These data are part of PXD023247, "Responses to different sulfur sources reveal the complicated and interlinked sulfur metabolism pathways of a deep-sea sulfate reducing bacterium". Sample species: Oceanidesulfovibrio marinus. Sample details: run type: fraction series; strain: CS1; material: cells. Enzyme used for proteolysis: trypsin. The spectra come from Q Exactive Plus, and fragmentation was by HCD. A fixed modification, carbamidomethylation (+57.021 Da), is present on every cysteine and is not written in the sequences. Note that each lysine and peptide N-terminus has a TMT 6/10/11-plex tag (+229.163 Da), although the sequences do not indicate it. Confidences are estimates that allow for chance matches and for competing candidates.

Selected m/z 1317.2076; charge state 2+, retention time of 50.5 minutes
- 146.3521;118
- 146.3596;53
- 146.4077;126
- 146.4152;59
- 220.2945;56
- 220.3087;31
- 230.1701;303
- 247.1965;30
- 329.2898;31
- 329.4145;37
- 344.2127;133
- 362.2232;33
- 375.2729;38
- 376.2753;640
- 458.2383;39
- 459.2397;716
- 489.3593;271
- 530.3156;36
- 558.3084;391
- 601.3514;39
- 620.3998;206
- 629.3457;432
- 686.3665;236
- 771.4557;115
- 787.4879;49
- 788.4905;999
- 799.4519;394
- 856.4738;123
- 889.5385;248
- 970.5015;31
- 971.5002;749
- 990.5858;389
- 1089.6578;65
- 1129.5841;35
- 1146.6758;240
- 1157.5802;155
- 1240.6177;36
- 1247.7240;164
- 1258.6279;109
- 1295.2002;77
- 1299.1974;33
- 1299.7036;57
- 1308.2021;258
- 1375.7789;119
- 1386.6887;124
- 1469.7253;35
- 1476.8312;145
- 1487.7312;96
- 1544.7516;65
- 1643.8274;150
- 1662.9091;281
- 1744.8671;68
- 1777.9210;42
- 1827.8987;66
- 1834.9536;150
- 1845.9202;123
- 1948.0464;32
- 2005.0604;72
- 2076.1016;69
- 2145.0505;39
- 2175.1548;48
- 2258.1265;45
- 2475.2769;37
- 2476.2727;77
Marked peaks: 376.2753 (y1), 489.3593 (y2), 620.3998 (y3), 788.4905 (y5), 889.5385 (y6), 990.5858 (y7), 1089.6578 (y8), 1146.6758 (y9), 1247.7240 (y10), 1375.7789 (y11), 1476.8312 (y12), 1662.9091 (y13), 1777.9210 (y14), 1834.9536 (y15), 1948.0464 (y16), 2005.0604 (y17), 2076.1016 (y18), 2175.1548 (y19), 344.2127 (b1), 459.2397 (b2), 558.3084 (b3), 629.3457 (b4), 686.3665 (b5), 799.4519 (b6), 856.4738 (b7), 971.5002 (b8), 1157.5802 (b9), 1258.6279 (b10), 1386.6887 (b11), 1487.7312 (b12), 1544.7516 (b13), 1643.8274 (b14), 1744.8671 (b15), 1845.9202 (b16), 2145.0505 (b19), 2258.1265 (b20), 1240.6177 (b10-H2O), 1469.7253 (b12-H2O), 1827.8987 (b16-H2O), 530.3156 (a3), 601.3514 (a4), 771.4557 (a6), 1129.5841 (a9), 1308.2021 (precursor-H2O^2), 230.1701 (tag ion)
Putative peptide: NDVAGLGDWTQTGVTTPAMLK (0.99)
Mods: only the fixed ones
Elemental formula: C110[13C]8H191N27[15N]2O36S
Precursor error: +2.7 ppm
Intensity explained: 90%
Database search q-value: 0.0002